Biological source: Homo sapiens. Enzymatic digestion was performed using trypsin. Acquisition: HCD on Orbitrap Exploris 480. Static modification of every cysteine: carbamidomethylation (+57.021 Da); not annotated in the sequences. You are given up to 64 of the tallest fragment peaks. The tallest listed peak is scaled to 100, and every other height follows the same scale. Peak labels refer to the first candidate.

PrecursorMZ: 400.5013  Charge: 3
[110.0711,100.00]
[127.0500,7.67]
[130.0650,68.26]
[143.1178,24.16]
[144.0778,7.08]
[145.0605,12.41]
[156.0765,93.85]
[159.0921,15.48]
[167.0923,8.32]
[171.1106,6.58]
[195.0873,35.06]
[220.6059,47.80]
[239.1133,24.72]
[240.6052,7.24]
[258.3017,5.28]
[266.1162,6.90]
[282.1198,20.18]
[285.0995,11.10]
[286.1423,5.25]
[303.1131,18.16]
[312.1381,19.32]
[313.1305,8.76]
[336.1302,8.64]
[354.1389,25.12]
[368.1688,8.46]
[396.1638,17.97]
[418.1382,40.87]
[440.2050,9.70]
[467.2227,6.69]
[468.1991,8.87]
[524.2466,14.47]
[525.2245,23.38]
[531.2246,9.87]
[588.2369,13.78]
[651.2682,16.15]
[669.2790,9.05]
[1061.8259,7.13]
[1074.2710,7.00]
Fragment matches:
- y1 +H, 156.0765
- y2 +M[+15.9949], 303.1131
- y3 +D, 418.1382
- y4 +L, 531.2246
- y4^2, 266.1162
- y5 +G, 588.2369
- b2 +HG, 195.0873
- b3 +S, 282.1198
- b4 +W, 468.1991
- b5 +G, 525.2245
- b7 +SG, 669.2790
- y2-64, 239.1133
- y2-18, 285.0995
- y3-64, 354.1389
- y4-64, 467.2227
- y5-64, 524.2466
- b7-18, 651.2682
- a2, 167.0923
- a4, 440.2050
- int(GS-18), 127.0500
- int(GS), 145.0605
- int(GLD), 286.1423
- immonium H, 110.0711
- immonium W, 159.0921
Ranked matches:
1) HGSWGSGLDM[+15.9949]H, probability 99%
Elemental formula: C50H70N16O17S
Precursor mass error: -0.4 ppm
Explained intensity: 69%
Bond coverage: 9 of 10
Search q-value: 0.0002
Measured neutral mass: 1198.482 Da
Specificity: one end was not made by the enzyme
Order not shown by the fragments: H1-G2